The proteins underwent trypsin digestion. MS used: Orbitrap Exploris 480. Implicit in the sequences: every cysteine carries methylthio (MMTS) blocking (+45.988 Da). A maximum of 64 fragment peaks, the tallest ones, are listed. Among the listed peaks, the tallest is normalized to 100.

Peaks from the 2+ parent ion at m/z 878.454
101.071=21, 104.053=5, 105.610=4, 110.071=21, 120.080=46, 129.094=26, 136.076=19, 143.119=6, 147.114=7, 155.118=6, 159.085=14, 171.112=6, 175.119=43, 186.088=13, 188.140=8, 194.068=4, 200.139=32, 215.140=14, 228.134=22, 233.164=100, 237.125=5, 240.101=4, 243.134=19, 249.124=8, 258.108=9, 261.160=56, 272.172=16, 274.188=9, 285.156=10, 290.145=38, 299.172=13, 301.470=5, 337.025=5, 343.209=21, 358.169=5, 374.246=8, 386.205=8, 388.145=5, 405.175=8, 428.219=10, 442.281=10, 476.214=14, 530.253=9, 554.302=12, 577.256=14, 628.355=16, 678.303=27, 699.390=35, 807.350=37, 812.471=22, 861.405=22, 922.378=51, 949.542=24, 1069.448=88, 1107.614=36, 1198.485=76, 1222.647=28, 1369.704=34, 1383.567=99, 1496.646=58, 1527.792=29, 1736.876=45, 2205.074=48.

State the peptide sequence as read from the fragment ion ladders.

Taking the precursor at m/z 878.454 with its charge of 2+, we get a neutral mass of 1754.893 Da.

Stepping through the y ions from the C-terminus, beginning from water plus a proton (19.018):
y1 175.119: +156.101 = R
y2 272.172: +97.053 = P
y3 343.209: +71.037 = A
y4 442.281: +99.072 = V
y5 628.355: +186.074 = W
y6 699.390: +71.035 = A
y7 812.471: +113.081 = L/I
y8 949.542: +137.071 = H
y10 1107.614: +158.072 = perhaps A + S, or G + T (order unknown)
y11 1222.647: +115.033 = D
y12 1369.704: +147.057 = F
y14 1527.792: +158.088 = perhaps A + S, or G + T (order unknown)
Going from the last y ion to the whole peptide (MH+): 228.11 = perhaps D + L/I, or E + V, or M + P (order unknown)

These singly charged ions give only part of the sequence: [228.11 Da][158.088 Da]FD[158.072 Da]HLAWVAPR. Leu and Ile weigh the same, so both are written L.

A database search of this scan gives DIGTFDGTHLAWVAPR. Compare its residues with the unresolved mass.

The gap of 228.11 is DI, calculated 228.111.
The gap of 158.088 is GT, calculated 158.069.
The gap of 158.072 is GT, calculated 158.069.
Whole peptide: calculated 1754.874 Da, measured 1754.893.

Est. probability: 90%
What each peak is: 120.080 -> imm(F); 175.119 -> y1; 807.350 -> b8; 1107.614 -> y10; 699.390 -> y6; 1369.704 -> y12; 1527.792 -> y14; 1222.647 -> y11; 949.542 -> y8; 812.471 -> y7; 343.209 -> y3; 110.071 -> imm(H); 628.355 -> y5; 272.172 -> y2; 554.302 -> y10^2; 442.281 -> y4